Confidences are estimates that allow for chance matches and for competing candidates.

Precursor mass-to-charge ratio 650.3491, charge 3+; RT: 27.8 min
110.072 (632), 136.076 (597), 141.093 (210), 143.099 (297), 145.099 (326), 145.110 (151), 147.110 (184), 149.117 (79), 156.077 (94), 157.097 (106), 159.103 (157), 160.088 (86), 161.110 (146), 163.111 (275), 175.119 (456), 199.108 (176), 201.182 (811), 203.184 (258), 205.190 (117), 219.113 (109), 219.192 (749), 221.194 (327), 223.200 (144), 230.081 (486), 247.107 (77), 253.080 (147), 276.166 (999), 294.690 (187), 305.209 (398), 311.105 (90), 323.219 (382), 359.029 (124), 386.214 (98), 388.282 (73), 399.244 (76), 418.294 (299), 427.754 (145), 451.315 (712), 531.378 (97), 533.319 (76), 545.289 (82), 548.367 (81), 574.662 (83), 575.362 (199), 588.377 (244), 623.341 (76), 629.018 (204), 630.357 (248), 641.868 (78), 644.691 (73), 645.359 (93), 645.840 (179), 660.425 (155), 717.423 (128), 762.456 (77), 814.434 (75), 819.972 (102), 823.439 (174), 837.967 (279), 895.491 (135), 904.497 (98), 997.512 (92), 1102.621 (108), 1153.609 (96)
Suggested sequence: YM[+15.9949]DNIFK[+304.2054]EHK[+304.2054]
Est. probability: 99%
PTMs: oxidation on M2, an iTRAQ 8-plex tag on K7 and an iTRAQ 8-plex tag on K10 | Calculated mass: 1948.0338 Da | Precursor mass error: -4.3 ppm | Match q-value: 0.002
Assigned peaks: 110.072 is imm. H; 136.076 is imm. Y; 247.107 is b2-CH4SO+; 294.690 is y2++; 305.209 is whole tag; 311.105 is b2+; 451.315 is y1+; 575.362 is y4++; 588.377 is y2+; 629.018 is parent-CH4SO+++; 717.423 is y3+; 762.456 is y7++; 819.972 is y8++

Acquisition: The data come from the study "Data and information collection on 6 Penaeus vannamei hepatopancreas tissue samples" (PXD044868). The sample was taken from Penaeus vannamei. The sample: material: hepatopancreas; treatment: white spot syndrome virus infection; time: 12 h post infection. The proteins underwent trypsin digestion. Data acquired on Q Exactive HF.